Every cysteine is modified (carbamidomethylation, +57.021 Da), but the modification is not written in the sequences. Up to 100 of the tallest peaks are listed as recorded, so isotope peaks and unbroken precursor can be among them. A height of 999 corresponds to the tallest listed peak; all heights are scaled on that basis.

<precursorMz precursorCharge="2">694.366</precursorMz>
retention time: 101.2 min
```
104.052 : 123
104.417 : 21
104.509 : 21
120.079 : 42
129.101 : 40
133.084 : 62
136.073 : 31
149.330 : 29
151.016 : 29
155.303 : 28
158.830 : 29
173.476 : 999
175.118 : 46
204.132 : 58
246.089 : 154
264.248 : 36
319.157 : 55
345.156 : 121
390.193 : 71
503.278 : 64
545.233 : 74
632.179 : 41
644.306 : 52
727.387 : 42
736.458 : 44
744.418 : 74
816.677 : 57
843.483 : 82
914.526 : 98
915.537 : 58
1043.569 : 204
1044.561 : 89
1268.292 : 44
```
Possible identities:
* [Carbamyl]-AMVEAVQLIADGK (0.90)
Elemental formula: C59H102N16O20S
Monoisotopic mass: 1386.7177 Da
Matched intensity: 45%
Backbone bonds with an ion: 9 of 12
Species: Labeo rohita
Neutral mass: 1386.717 Da
Residues whose order the peaks leave open: A1-M2, Q7-L8, G12-K13
Peak assignments:
104.052	imm(M)
129.101	y1-H2O
204.132	y2
246.089	b2
319.157	y3
345.156	b3
390.193	y4
503.278	y5
545.233	b5
644.306	b6
727.387	y7-NH3
744.418	y7
843.483	y8
914.526	y9
915.537	y9 M+1
1043.569	y10

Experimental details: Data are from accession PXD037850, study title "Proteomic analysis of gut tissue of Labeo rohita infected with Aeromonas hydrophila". The biological material was derived from Labeo rohita. Conditions of this sample: material: intestine tissue; treatment: vehicle (PBS injection); time: 48 hours post infection. Proteolysis: trypsin. Instrument: Orbitrap Fusion (fragmentation by HCD).